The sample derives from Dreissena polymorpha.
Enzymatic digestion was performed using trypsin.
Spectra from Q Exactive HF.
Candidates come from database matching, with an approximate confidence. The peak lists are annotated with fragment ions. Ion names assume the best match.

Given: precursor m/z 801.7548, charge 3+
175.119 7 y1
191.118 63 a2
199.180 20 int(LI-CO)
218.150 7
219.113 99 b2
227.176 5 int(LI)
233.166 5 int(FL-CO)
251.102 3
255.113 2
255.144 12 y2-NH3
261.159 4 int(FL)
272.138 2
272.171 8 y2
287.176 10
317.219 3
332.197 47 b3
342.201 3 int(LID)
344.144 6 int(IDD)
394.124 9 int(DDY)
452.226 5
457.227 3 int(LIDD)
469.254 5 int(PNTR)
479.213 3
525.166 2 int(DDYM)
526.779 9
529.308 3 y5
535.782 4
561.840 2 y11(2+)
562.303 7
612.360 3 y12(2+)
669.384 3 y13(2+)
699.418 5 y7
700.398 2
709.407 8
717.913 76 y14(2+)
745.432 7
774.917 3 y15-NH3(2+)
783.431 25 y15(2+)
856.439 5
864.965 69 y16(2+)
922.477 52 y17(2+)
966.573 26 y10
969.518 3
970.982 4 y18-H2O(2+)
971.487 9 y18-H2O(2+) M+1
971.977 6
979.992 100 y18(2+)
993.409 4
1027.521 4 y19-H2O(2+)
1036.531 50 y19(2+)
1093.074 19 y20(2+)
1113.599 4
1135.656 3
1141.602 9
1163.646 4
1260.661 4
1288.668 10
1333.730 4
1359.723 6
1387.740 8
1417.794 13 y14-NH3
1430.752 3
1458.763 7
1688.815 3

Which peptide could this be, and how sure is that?
AFLIDDYMPNTRPGLGIGSLPR
Assignment confidence: confident

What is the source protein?
Uncharacterized protein (DPMN_012308, A0A9D4N5A3), residues 253 to 274.

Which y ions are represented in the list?
y1, y2, y5, y7, y10, y11, y12, y13, y14, y15, y16, y17, y18, y19 and y20.

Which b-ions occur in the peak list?
b2 and b3.

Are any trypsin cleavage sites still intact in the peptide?
None present.